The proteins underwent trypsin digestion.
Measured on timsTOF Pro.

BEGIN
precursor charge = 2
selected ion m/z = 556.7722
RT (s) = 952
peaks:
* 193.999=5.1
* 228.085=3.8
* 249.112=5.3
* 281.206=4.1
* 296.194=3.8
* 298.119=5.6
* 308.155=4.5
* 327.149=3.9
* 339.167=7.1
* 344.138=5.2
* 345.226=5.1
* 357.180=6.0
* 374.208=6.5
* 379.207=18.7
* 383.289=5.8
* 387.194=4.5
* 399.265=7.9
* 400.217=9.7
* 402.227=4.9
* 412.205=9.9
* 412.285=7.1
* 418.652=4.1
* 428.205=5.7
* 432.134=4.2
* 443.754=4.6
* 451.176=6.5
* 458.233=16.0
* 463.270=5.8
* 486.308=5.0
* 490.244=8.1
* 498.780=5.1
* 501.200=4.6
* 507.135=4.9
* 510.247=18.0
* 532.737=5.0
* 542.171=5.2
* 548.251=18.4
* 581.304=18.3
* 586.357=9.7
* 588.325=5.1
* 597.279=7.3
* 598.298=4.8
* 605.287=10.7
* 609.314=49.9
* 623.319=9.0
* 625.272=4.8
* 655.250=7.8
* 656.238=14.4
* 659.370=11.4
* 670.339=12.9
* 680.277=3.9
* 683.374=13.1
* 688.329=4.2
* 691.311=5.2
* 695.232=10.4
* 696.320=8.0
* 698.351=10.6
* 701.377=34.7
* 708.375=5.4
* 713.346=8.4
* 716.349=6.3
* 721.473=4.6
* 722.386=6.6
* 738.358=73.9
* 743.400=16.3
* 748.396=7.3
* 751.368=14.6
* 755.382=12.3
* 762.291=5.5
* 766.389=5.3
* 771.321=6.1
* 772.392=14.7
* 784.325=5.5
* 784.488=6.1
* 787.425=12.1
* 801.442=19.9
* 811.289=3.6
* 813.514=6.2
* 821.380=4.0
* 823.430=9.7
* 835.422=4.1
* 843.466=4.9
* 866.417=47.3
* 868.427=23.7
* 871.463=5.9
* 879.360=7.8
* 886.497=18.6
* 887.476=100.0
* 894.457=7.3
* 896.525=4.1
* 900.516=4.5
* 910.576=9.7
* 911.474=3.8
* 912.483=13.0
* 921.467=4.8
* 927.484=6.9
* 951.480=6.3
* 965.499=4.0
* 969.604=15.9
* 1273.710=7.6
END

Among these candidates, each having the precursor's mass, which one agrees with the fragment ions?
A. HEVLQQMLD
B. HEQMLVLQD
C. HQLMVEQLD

HQLMVEQLD, candidate C. The number of matched b and y ions is 1 for A, 1 for B and 5 for C.

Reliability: probable, 95%
Marked peaks: 738.358 b6; 609.314 b5; 866.417 b7; 379.207 b3; 510.247 b4